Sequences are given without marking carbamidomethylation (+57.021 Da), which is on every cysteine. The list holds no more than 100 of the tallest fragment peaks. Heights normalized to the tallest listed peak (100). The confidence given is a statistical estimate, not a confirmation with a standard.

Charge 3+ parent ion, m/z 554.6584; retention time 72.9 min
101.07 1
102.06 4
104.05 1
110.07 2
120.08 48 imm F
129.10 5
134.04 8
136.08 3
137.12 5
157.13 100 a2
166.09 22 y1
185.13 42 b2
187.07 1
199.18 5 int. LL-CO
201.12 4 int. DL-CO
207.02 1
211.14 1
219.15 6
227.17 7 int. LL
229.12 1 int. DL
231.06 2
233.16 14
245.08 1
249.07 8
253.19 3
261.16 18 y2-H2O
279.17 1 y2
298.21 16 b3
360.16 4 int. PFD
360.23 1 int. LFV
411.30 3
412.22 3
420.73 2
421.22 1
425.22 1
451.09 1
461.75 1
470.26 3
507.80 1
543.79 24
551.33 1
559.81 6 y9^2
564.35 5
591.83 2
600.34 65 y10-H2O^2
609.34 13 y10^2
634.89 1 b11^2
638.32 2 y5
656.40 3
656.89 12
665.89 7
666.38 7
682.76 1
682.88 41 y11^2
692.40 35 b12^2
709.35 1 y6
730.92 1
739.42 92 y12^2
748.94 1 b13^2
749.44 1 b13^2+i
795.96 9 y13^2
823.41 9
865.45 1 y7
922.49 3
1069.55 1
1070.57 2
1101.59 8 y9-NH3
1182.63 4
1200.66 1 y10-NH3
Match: ALLFVPRRAPFDLF - near certain, 99%
Modified residues: none
Theoretical neutral mass: 1660.9453 Da
Intensity explained: 77%
Backbone bonds with an ion: 11 of 13
Neutral mass: 1660.953 Da

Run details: Origin (species): Homo sapiens. Sample details: strain: MCF-7; material: cell lysate; method: SILAC, Q Exactive; silac pair: MCF-7 vs MCF-7 control. The fragments were produced by HCD.